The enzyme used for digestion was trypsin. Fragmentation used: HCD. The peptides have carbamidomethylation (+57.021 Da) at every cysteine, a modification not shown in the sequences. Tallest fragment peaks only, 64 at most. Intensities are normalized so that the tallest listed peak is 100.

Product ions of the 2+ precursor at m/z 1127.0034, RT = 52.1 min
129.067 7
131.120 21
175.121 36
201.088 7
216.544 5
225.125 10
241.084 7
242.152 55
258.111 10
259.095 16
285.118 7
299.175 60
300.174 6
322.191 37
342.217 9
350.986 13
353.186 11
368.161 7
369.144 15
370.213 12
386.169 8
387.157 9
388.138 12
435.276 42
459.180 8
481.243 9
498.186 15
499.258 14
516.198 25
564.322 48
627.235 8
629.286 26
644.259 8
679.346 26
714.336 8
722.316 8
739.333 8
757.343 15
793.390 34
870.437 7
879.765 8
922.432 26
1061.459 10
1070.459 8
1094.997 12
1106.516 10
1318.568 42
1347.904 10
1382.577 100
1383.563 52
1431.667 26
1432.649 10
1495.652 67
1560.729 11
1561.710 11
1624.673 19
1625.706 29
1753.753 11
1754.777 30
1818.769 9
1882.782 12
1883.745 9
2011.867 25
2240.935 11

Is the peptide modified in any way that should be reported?
No, none to report.

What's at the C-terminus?
R, that is, arginine.

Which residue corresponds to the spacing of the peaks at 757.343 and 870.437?
The gap amounts to 113.094; the matching residue is leucine or isoleucine (L/I) at residue mass 113.084.

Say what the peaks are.
y1 +R 175.121; y2 +F 322.191; y3 +L 435.276; y4 +E 564.322; y5 +D 679.346; y6 +N 793.390; y7 +E 922.432; y13 1625.706; y14 +E 1754.777; y17 +GAE 2011.867; y18^2+ +Q 1070.459; b2 +LQ 242.152; b3 +G 299.175; b4 +A 370.213; b5 +E 499.258; b7 +EE 757.343; b8 +I 870.437; b16 1818.769; y18-H2O^2+ 1061.459; b2-NH3 225.125; b4-NH3 353.186; b5-H2O 481.243; b7-H2O 739.333; a4 342.217; int(GA) 129.067; int(AE) 201.088; int(EE-H2O) 241.084; int(GAE) 258.111; int(EE) 259.095; int(QGAE) 386.169; int(GAEE) 387.157; int(EEE) 388.138

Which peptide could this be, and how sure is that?
LQGAEEEINDTMENDELFR
Est. probability: 0.90

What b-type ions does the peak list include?
b2, b3, b4, b5, b7, b8 and b16.